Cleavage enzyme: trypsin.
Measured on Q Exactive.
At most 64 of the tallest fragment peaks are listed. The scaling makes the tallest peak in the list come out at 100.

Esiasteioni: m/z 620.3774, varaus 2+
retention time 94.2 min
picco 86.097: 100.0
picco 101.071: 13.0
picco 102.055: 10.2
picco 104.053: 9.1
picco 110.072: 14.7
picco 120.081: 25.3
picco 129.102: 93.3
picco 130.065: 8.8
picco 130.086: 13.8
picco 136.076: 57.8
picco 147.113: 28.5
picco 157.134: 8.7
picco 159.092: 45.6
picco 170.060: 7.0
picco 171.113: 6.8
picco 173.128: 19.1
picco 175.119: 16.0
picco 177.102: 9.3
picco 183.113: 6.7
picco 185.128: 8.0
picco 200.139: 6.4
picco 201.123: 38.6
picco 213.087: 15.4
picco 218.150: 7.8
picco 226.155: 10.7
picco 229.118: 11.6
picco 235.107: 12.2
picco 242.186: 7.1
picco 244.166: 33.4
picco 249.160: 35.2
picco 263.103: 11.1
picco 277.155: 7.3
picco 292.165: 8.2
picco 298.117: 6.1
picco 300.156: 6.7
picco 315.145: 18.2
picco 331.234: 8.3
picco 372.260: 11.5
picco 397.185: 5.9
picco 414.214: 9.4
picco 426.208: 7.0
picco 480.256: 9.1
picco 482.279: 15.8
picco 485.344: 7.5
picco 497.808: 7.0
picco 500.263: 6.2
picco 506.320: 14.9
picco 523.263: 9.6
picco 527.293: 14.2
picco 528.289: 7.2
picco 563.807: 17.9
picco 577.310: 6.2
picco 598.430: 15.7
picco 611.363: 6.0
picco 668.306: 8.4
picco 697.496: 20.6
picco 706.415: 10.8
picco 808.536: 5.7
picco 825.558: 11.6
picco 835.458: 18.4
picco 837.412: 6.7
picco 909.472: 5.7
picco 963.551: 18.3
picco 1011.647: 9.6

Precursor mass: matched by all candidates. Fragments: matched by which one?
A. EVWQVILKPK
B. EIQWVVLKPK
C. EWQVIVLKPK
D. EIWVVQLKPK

(A)
The counts of b and y ions that match are 9 for A, 4 for B, 5 for C and 5 for D.

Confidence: 99%
Peak assignments:
| m/z | ion |
|---|---|
| 86.097 | L/I immonium |
| 129.102 | y1-H2O |
| 159.092 | W immonium |
| 201.123 | a2 |
| 244.166 | y2 |
| 147.113 | y1 |
| 697.496 | y6 |
| 598.430 | y5 |
| 506.320 | y8^2+ |
| 130.086 | y1-NH3 |
| 101.071 | Q immonium |
| 229.118 | b2 |
| 825.558 | y7 |
| 372.260 | y3 |
| 226.155 | y2-H2O |
| 102.055 | a1 |
| 414.214 | internal VWQ |
| 485.344 | y4 |
| 497.808 | y8-NH3^2+ |
| 397.185 | b3-H2O |
| 808.536 | y7-NH3 |
Probably co-isolated: LYKEFIDLAK/2 at m/z 620.35, with y2 218.150, b2 277.155, y3 331.234, y6 706.415, y7 835.458, b7 909.472, y8 963.551